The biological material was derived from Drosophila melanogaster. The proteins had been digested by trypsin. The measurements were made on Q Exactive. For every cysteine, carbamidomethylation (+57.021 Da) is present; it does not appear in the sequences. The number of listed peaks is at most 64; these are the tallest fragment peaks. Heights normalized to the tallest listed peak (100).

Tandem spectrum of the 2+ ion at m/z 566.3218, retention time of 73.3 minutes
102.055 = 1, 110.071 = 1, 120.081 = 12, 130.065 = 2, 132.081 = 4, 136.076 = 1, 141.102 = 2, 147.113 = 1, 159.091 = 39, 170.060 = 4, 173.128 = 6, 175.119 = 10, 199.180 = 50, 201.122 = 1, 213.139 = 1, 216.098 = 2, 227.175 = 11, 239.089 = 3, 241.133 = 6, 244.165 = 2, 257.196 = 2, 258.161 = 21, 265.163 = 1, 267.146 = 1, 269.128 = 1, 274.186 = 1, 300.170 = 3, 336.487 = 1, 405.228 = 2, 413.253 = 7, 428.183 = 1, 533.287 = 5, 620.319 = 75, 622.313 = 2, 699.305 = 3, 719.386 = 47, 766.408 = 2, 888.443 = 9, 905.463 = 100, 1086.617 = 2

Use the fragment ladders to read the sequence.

Precursor: m/z 566.3218; charge: 2+; neutral mass: 1130.629 Da.

y series | from C-terminus | start H2O + H+ (19.018):
y1 175.119: +156.101 = R
y2 274.186: +99.067 = V
y3 405.228: +131.042 = M
y4 533.287: +128.059 = Q
y5 620.319: +87.032 = S
y6 719.386: +99.067 = V
y7 905.463: +186.077 = W
From the final y ion to the whole peptide (MH+): 226.17 = maybe L/I + L/I

For the b series, read from the N-terminus and start from a proton (1.007):
b2 227.175: +226.168 = maybe L/I + L/I
b3 413.253: +186.078 = W

Together the steps give <gap 226.168>WVSQMVR, with each open stretch written as its mass.

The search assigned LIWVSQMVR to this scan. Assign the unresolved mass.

Gap 226.168 -> LI (226.168)
Whole peptide: calculated 1130.627 Da, measured 1130.629.

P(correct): 0.99
Marked peaks:
m/z 159.091: imm(W)
m/z 175.119: y1
m/z 199.180: a2
m/z 216.098: internal SQ
m/z 227.175: b2
m/z 267.146: y4²⁺
m/z 274.186: y2
m/z 300.170: internal IW
m/z 405.228: y3
m/z 413.253: b3
m/z 533.287: y4
m/z 620.319: y5
m/z 719.386: y6
m/z 888.443: y7-NH3
m/z 905.463: y7